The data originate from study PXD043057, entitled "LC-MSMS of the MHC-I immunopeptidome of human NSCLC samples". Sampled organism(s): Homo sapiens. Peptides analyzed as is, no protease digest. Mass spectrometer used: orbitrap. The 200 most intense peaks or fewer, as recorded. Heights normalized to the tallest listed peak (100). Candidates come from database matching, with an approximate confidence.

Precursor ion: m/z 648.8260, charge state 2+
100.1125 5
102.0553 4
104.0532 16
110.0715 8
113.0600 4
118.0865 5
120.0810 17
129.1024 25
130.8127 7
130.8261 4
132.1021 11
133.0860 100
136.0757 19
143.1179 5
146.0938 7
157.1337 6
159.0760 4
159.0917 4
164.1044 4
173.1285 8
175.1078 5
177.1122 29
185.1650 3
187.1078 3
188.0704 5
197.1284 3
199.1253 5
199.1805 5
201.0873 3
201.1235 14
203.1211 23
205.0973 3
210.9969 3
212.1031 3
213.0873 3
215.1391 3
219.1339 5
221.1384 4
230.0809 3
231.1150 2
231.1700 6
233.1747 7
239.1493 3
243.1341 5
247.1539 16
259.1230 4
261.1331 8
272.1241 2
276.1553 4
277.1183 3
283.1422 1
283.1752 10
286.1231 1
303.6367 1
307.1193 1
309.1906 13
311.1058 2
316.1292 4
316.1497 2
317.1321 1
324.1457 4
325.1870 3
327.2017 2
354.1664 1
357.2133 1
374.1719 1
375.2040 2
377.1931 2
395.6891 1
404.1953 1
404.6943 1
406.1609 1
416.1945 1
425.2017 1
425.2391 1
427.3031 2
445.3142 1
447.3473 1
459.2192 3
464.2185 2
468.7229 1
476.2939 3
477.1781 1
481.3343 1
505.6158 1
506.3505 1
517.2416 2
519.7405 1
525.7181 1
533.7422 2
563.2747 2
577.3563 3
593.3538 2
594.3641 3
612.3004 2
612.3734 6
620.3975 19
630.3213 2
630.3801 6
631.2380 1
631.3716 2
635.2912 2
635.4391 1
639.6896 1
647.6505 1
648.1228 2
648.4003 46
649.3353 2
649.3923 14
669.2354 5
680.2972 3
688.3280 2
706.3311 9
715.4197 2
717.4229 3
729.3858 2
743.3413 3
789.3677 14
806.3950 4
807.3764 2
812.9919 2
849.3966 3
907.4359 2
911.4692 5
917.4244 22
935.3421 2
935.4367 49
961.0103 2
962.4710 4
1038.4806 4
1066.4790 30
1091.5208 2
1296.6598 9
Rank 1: WHPDVATQMVL
Reliability: high, 98%
Modifications: none | Bonds covered: 7 of 10 | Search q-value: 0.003 | From protein: Protein transport protein Sec31A (SEC31A, O94979) | Neutral mass: 1295.637 Da | Order not shown by the fragments: W1-H2, P3-V5
Annotation: 104.0532 imm. M | 110.0715 imm. H | 132.1021 y1 | 159.0917 imm. W | 231.1700 y2 | 324.1457 b2 | 404.1953 b7^2+ | 459.2192 b8-H2O^2+ | 533.7422 b9^2+ | 612.3004 internal PDVATQ | 635.2912 b5 | 706.3311 b6 | 789.3677 b7-H2O | 807.3764 b7 | 907.4359 a8 | 917.4244 b8-H2O | 935.4367 b8 | 1038.4806 a9 | 1066.4790 b9